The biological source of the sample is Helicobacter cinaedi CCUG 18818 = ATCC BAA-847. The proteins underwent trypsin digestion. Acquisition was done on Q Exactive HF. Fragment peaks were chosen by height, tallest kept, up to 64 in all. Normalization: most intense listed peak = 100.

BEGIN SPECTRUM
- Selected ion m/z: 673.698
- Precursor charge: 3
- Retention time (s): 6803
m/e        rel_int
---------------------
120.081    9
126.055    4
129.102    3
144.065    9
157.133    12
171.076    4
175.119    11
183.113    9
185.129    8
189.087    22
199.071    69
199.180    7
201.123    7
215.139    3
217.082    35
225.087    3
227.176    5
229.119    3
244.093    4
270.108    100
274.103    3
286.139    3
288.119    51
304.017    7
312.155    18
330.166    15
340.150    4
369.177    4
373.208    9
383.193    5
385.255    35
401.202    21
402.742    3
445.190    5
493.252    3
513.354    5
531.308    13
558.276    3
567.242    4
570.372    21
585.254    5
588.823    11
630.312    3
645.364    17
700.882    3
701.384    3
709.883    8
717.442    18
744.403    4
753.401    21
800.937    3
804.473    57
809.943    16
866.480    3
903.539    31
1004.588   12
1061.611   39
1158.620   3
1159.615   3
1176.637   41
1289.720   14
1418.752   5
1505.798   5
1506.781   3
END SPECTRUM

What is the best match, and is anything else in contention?
#1 DTAILSELDGTVSFGKPIR | 99%

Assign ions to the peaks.
120.081 [imm. F]; 157.133 [int AI-CO]; 175.119 [y1]; 183.113 [int LS-H2O]; 185.129 [int AI]; 189.087 [a2]; 199.071 [b2-H2O]; 199.180 [int IL-CO]; 201.123 [int LS]; 217.082 [b2]; 227.176 [int IL]; 229.119 [int LD]; 270.108 [b3-H2O]; 274.103 [int DGT]; 286.139 [int LDG]; 288.119 [b3]; 312.155 [int LSE-H2O]; 330.166 [int LSE]; 373.208 [a4]; 383.193 [b4-H2O]; 385.255 [y3]; 401.202 [b4]; 402.742 [y7 2+]; 445.190 [int SELD]; 513.354 [y4]; 531.308 [y10 2+]; 570.372 [y5]; 588.823 [y11 2+]; 645.364 [y12 2+]; 700.882 [y13-H2O 2+]; 701.384 [y13-H2O 2+ iso1]; 709.883 [y13 2+]; 717.442 [y6]; 744.403 [y14-H2O 2+]; 753.401 [y14 2+]; 800.937 [y15-H2O 2+]; 804.473 [y7]; 809.943 [y15 2+]; 866.480 [y16 2+]; 903.539 [y8]; 1004.588 [y9]; 1061.611 [y10]; 1158.620 [y11-H2O]; 1159.615 [y11-NH3]; 1176.637 [y11]; 1289.720 [y12]; 1418.752 [y13]; 1505.798 [y14]